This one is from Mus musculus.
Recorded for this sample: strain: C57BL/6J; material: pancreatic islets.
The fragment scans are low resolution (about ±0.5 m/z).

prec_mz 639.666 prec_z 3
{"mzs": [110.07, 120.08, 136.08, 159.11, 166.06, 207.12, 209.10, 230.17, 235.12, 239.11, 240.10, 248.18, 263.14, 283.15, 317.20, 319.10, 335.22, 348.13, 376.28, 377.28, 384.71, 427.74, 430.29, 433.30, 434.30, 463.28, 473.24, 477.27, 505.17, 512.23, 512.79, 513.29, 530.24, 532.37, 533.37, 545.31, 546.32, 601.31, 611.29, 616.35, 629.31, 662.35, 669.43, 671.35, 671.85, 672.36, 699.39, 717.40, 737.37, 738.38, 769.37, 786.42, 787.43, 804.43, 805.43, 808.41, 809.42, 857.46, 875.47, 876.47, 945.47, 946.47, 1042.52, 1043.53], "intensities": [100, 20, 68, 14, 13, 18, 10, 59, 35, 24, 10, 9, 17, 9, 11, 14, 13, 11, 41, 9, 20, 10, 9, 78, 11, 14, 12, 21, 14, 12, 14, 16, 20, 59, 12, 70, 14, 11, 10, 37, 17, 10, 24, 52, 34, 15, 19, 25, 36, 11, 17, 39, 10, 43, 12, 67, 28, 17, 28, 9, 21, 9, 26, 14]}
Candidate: (+229.16)-RFALSAM(+15.99)DM(+15.99)EQK(+229.16)
Confidence: 50%
Peaks accounted for: y1 +K(+229.16) = 376.28, y3(2+) +EQ = 317.20, y6 +M(+15.99)DM(+15.99) = 1042.52, b4 = 717.40, b5 +S = 804.43, b6 +A = 875.47, b7(2+) +M(+15.99) = 512.23, y6-18(2+) = 512.79, b4-18 = 699.39, b5-18 = 786.42, b6-18 = 857.46, imm F = 120.08, y1 iso1 = 377.28, b5 iso1 = 805.43, b6 iso1 = 876.47, y6 iso1 = 1043.53